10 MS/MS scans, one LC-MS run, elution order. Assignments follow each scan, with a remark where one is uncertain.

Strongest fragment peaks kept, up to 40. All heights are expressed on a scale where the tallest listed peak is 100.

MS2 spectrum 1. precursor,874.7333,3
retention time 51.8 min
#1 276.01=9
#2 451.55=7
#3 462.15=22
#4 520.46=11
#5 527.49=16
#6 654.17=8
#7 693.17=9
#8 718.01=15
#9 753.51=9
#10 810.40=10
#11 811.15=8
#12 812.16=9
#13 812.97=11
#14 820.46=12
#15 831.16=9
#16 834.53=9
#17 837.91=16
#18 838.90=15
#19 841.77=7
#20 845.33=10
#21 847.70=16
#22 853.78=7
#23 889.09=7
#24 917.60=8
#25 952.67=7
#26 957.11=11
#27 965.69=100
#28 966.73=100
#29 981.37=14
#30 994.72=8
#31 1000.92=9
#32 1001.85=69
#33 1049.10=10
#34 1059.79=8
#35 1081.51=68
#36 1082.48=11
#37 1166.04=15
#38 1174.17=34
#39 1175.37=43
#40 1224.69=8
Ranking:
#1 [Carbamidomethyl]-MSGEC[Carbamidomethyl]APNVSVSVSTSHTTISGGGSR - 35%
Labelled peaks:
#1 276.01=9 <b2>
#2 451.55=7 <unassigned>
#3 462.15=22 <b4>
#4 520.46=11 <y6>
#5 527.49=16 <unassigned>
#6 654.17=8 <unassigned>
#7 693.17=9 <b6>
#8 718.01=15 <unassigned>
#9 753.51=9 <unassigned>
#10 810.40=10 <y17^2>
#11 811.15=8 <unassigned>
#12 812.16=9 <y25^3>
#13 812.97=11 <unassigned>
#14 820.46=12 <unassigned>
#15 831.16=9 <unassigned>
#16 834.53=9 <unassigned>
#17 837.91=16 <unassigned>
#18 838.90=15 <unassigned>
#19 841.77=7 <unassigned>
#20 845.33=10 <unassigned>
#21 847.70=16 <unassigned>
#22 853.78=7 <unassigned>
#23 889.09=7 <unassigned>
#24 917.60=8 <unassigned>
#25 952.67=7 <unassigned>
#26 957.11=11 <unassigned>
#27 965.69=100 <y20^2>
#28 966.73=100 <unassigned>
#29 981.37=14 <unassigned>
#30 994.72=8 <unassigned>
#31 1000.92=9 <y21^2>
#32 1001.85=69 <unassigned>
#33 1049.10=10 <unassigned>
#34 1059.79=8 <unassigned>
#35 1081.51=68 <y22^2>
#36 1082.48=11 <unassigned>
#37 1166.04=15 <unassigned>
#38 1174.17=34 <y24^2>
#39 1175.37=43 <unassigned>
#40 1224.69=8 <b25^2>

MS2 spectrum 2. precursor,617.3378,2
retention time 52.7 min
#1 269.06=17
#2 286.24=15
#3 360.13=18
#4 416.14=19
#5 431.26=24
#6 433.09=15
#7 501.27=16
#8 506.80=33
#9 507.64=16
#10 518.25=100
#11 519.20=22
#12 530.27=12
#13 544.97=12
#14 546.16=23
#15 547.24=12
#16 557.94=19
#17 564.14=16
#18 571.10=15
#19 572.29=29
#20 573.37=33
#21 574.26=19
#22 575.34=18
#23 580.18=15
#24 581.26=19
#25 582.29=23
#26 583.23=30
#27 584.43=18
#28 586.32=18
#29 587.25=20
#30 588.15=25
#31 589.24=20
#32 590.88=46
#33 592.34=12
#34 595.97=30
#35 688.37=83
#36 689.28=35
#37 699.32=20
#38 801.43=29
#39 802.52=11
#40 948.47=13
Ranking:
#1 [Carbamyl]-KNFIAVSAANR - 85%
Elemental formula: C53H88N18O16
Calculated mass: 1232.6626 Da
Precursor error: -1.2 ppm
Matched intensity: 47%
Species: Homo sapiens
Labelled peaks:
#1 269.06=17 <b2-NH3>
#2 286.24=15 <b2>
#3 360.13=18 <y3>
#4 416.14=19 <b3-NH3>
#5 431.26=24 <y4>
#6 433.09=15 <b3>
#7 501.27=16 <y5-NH3>
#8 506.80=33 <unassigned>
#9 507.64=16 <unassigned>
#10 518.25=100 <y5>
#11 519.20=22 <y5 iso1>
#12 530.27=12 <unassigned>
#13 544.97=12 <unassigned>
#14 546.16=23 <b4>
#15 547.24=12 <unassigned>
#16 557.94=19 <unassigned>
#17 564.14=16 <unassigned>
#18 571.10=15 <unassigned>
#19 572.29=29 <unassigned>
#20 573.37=33 <unassigned>
#21 574.26=19 <unassigned>
#22 575.34=18 <unassigned>
#23 580.18=15 <unassigned>
#24 581.26=19 <unassigned>
#25 582.29=23 <unassigned>
#26 583.23=30 <unassigned>
#27 584.43=18 <unassigned>
#28 586.32=18 <unassigned>
#29 587.25=20 <unassigned>
#30 588.15=25 <unassigned>
#31 589.24=20 <unassigned>
#32 590.88=46 <unassigned>
#33 592.34=12 <unassigned>
#34 595.97=30 <unassigned>
#35 688.37=83 <y7>
#36 689.28=35 <y7 iso1>
#37 699.32=20 <b6-NH3>
#38 801.43=29 <y8>
#39 802.52=11 <y8 iso1>
#40 948.47=13 <y9>

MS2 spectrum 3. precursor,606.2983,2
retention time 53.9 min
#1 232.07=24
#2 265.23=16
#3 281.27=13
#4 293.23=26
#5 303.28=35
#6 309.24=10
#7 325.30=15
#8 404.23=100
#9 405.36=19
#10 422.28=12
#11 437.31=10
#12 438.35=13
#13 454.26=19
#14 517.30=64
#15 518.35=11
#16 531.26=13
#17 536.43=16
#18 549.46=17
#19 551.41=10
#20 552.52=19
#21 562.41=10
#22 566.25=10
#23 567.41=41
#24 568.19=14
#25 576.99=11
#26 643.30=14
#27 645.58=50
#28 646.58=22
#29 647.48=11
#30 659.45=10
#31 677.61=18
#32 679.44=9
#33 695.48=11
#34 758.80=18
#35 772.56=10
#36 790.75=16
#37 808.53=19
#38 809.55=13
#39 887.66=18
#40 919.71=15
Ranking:
#1 [Carbamyl]-KMVDQLFC[Carbamidomethyl]K - 45%
Labelled peaks:
#1 232.07=24 <unassigned>
#2 265.23=16 <unassigned>
#3 281.27=13 <unassigned>
#4 293.23=26 <unassigned>
#5 303.28=35 <b2>
#6 309.24=10 <unassigned>
#7 325.30=15 <unassigned>
#8 404.23=100 <unassigned>
#9 405.36=19 <unassigned>
#10 422.28=12 <unassigned>
#11 437.31=10 <y3-NH3>
#12 438.35=13 <unassigned>
#13 454.26=19 <y3>
#14 517.30=64 <b4>
#15 518.35=11 <b4 iso1>
#16 531.26=13 <unassigned>
#17 536.43=16 <unassigned>
#18 549.46=17 <unassigned>
#19 551.41=10 <unassigned>
#20 552.52=19 <unassigned>
#21 562.41=10 <unassigned>
#22 566.25=10 <unassigned>
#23 567.41=41 <y4>
#24 568.19=14 <unassigned>
#25 576.99=11 <unassigned>
#26 643.30=14 <unassigned>
#27 645.58=50 <b5>
#28 646.58=22 <b5 iso1>
#29 647.48=11 <unassigned>
#30 659.45=10 <unassigned>
#31 677.61=18 <unassigned>
#32 679.44=9 <unassigned>
#33 695.48=11 <y5>
#34 758.80=18 <unassigned>
#35 772.56=10 <unassigned>
#36 790.75=16 <unassigned>
#37 808.53=19 <unassigned>
#38 809.55=13 <unassigned>
#39 887.66=18 <unassigned>
#40 919.71=15 <unassigned>

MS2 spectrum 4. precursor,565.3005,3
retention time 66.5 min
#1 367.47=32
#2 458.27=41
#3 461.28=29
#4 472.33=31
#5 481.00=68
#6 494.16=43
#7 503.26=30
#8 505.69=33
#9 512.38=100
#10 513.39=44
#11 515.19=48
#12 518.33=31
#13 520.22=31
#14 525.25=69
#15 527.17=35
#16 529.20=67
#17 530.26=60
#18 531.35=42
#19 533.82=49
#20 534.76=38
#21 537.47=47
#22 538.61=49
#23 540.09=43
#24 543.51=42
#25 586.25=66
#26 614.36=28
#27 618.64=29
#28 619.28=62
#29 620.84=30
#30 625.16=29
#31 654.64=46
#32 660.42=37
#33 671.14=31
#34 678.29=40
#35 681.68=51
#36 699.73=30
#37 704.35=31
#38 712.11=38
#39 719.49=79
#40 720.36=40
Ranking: unidentified

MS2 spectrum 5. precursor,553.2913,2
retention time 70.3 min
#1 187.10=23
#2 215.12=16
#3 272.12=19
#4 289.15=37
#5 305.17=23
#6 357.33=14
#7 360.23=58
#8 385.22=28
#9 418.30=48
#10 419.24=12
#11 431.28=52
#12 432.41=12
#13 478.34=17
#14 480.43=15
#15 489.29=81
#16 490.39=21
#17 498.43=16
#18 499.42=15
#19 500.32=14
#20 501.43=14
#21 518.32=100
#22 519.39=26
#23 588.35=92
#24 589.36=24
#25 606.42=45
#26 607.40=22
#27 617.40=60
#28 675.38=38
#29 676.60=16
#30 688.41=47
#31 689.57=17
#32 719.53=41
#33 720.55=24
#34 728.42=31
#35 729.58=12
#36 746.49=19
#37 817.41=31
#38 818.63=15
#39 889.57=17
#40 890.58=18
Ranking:
#1 [Carbamyl]-NFIAVSAANR - 90%
Elemental formula: C47H76N16O15
Calculated mass: 1104.5676 Da
Precursor error: +0.4 ppm
Matched intensity: 70%
Species: Homo sapiens
Labelled peaks:
#1 187.10=23 <unassigned>
#2 215.12=16 <unassigned>
#3 272.12=19 <y2-NH3>
#4 289.15=37 <y2>
#5 305.17=23 <b2>
#6 357.33=14 <unassigned>
#7 360.23=58 <y3>
#8 385.22=28 <unassigned>
#9 418.30=48 <b3>
#10 419.24=12 <b3 iso1>
#11 431.28=52 <y4>
#12 432.41=12 <y4 iso1>
#13 478.34=17 <unassigned>
#14 480.43=15 <unassigned>
#15 489.29=81 <b4>
#16 490.39=21 <b4 iso1>
#17 498.43=16 <unassigned>
#18 499.42=15 <unassigned>
#19 500.32=14 <unassigned>
#20 501.43=14 <unassigned>
#21 518.32=100 <y5>
#22 519.39=26 <y5 iso1>
#23 588.35=92 <b5>
#24 589.36=24 <b5 iso1>
#25 606.42=45 <unassigned>
#26 607.40=22 <unassigned>
#27 617.40=60 <y6>
#28 675.38=38 <b6>
#29 676.60=16 <unassigned>
#30 688.41=47 <y7>
#31 689.57=17 <y7 iso1>
#32 719.53=41 <unassigned>
#33 720.55=24 <unassigned>
#34 728.42=31 <b7-H2O>
#35 729.58=12 <b7-H2O iso1>
#36 746.49=19 <b7>
#37 817.41=31 <b8>
#38 818.63=15 <unassigned>
#39 889.57=17 <unassigned>
#40 890.58=18 <unassigned>

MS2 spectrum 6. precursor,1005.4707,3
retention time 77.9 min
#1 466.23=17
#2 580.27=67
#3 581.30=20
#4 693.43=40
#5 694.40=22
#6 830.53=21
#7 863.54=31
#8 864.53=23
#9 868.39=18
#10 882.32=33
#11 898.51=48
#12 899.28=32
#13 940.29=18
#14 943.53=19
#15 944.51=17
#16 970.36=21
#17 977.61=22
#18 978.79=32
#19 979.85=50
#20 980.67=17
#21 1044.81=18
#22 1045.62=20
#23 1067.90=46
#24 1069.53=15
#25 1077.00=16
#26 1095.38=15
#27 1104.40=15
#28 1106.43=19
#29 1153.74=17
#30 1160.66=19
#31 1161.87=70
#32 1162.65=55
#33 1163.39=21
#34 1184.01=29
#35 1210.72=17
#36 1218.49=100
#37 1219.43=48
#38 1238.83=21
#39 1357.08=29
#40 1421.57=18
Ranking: unknown

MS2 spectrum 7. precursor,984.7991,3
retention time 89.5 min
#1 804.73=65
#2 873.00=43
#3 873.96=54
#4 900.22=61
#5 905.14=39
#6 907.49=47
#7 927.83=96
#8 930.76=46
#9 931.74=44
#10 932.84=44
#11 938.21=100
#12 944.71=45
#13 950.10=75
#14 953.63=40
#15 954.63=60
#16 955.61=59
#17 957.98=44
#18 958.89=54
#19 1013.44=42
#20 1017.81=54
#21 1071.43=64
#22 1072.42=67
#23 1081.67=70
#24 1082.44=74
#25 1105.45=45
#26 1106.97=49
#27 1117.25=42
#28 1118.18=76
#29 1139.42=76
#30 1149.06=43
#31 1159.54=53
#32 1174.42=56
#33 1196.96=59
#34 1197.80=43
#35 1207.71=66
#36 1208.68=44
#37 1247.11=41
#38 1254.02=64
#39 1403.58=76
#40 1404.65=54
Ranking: no confident match

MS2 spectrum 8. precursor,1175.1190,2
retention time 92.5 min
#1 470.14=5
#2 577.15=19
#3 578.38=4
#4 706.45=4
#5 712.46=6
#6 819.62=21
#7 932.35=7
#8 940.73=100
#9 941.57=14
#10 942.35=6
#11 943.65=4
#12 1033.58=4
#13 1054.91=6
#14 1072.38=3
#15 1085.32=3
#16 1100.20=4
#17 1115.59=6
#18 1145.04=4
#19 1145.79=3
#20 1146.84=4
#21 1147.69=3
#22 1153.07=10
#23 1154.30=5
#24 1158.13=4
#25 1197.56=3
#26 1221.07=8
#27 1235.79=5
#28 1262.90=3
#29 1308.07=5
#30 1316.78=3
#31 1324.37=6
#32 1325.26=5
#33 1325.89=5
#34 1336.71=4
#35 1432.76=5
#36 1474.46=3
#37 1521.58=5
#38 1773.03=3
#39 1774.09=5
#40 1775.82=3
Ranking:
#1 [Carbamidomethyl]-LALDLEIATYRTLLEGEESR - 40%
Labelled peaks:
#1 470.14=5 <b4>
#2 577.15=19 <y5>
#3 578.38=4 <unassigned>
#4 706.45=4 <unassigned>
#5 712.46=6 <b6>
#6 819.62=21 <y14^2>
#7 932.35=7 <y8>
#8 940.73=100 <y16^2>
#9 941.57=14 <unassigned>
#10 942.35=6 <unassigned>
#11 943.65=4 <unassigned>
#12 1033.58=4 <y9>
#13 1054.91=6 <unassigned>
#14 1072.38=3 <unassigned>
#15 1085.32=3 <unassigned>
#16 1100.20=4 <unassigned>
#17 1115.59=6 <unassigned>
#18 1145.04=4 <unassigned>
#19 1145.79=3 <unassigned>
#20 1146.84=4 <unassigned>
#21 1147.69=3 <unassigned>
#22 1153.07=10 <unassigned>
#23 1154.30=5 <unassigned>
#24 1158.13=4 <unassigned>
#25 1197.56=3 <unassigned>
#26 1221.07=8 <unassigned>
#27 1235.79=5 <unassigned>
#28 1262.90=3 <unassigned>
#29 1308.07=5 <unassigned>
#30 1316.78=3 <b11>
#31 1324.37=6 <unassigned>
#32 1325.26=5 <unassigned>
#33 1325.89=5 <unassigned>
#34 1336.71=4 <unassigned>
#35 1432.76=5 <unassigned>
#36 1474.46=3 <unassigned>
#37 1521.58=5 <unassigned>
#38 1773.03=3 <b15>
#39 1774.09=5 <unassigned>
#40 1775.82=3 <unassigned>

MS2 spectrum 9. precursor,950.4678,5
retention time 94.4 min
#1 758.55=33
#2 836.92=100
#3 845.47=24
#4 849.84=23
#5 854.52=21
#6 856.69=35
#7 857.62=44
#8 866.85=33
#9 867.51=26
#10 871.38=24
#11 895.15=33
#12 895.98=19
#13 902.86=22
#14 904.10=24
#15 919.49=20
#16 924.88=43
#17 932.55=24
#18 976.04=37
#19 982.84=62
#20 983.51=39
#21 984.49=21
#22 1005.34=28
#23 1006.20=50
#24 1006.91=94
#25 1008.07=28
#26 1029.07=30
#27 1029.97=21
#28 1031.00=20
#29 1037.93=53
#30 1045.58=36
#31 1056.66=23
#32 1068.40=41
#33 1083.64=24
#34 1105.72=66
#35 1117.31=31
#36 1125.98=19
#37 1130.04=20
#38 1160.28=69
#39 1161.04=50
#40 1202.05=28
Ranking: not identified

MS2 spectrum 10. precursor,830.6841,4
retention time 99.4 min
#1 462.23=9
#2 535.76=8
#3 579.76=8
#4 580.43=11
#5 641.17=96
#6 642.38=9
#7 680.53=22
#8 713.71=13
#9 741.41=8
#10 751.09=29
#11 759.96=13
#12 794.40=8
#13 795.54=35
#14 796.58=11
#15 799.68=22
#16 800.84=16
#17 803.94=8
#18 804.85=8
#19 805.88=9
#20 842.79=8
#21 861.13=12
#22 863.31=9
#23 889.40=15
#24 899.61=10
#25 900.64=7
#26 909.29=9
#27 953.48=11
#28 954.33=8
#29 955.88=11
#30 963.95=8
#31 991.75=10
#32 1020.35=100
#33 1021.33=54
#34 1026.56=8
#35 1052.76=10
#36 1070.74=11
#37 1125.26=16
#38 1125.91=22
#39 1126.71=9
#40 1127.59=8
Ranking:
#1 WELLQQM[Oxidation]NVGTRPINLEPIFQGYIDSLK isolated at M+1 - 50%
#2 WELLQQM[Oxidation]NVGTRPIN[Deamidated]LEPIFQGYIDSLK - 5%
#3 WELLQQM[Oxidation]N[Deamidated]VGTRPINLEPIFQGYIDSLK - 5%
#4 WELLQQM[Oxidation]NVGTR[Deamidated]PINLEPIFQGYIDSLK - 5%
Labelled peaks (best match):
#1 462.23=9 <y4>
#2 535.76=8 <y9^2>
#3 579.76=8 <unassigned>
#4 580.43=11 <unassigned>
#5 641.17=96 <y11^2>
#6 642.38=9 <unassigned>
#7 680.53=22 <unassigned>
#8 713.71=13 <unassigned>
#9 741.41=8 <unassigned>
#10 751.09=29 <unassigned>
#11 759.96=13 <unassigned>
#12 794.40=8 <unassigned>
#13 795.54=35 <y7>
#14 796.58=11 <y7 iso1>
#15 799.68=22 <unassigned>
#16 800.84=16 <unassigned>
#17 803.94=8 <unassigned>
#18 804.85=8 <unassigned>
#19 805.88=9 <unassigned>
#20 842.79=8 <unassigned>
#21 861.13=12 <unassigned>
#22 863.31=9 <unassigned>
#23 889.40=15 <unassigned>
#24 899.61=10 <unassigned>
#25 900.64=7 <unassigned>
#26 909.29=9 <unassigned>
#27 953.48=11 <unassigned>
#28 954.33=8 <unassigned>
#29 955.88=11 <b16^2>
#30 963.95=8 <unassigned>
#31 991.75=10 <unassigned>
#32 1020.35=100 <b17^2>
#33 1021.33=54 <unassigned>
#34 1026.56=8 <unassigned>
#35 1052.76=10 <y18^2>
#36 1070.74=11 <y9>
#37 1125.26=16 <b19^2>
#38 1125.91=22 <unassigned>
#39 1126.71=9 <unassigned>
#40 1127.59=8 <unassigned>

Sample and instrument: The sample analysed here came from Homo sapiens. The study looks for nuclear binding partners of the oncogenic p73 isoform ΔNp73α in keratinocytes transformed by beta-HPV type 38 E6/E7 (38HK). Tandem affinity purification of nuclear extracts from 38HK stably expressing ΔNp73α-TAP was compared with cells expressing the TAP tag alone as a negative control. Sample details: strain: 38HK (HPV38 E6/E7-transformed keratinocytes); material: nuclear protein extract; extract: tandem affinity purification (IgG then calmodulin). The proteins had been digested by trypsin. For these measurements the instrument was LTQ Orbitrap Elite and fragmentation was done by CID. The fragment scans are low resolution (about ±0.5 m/z).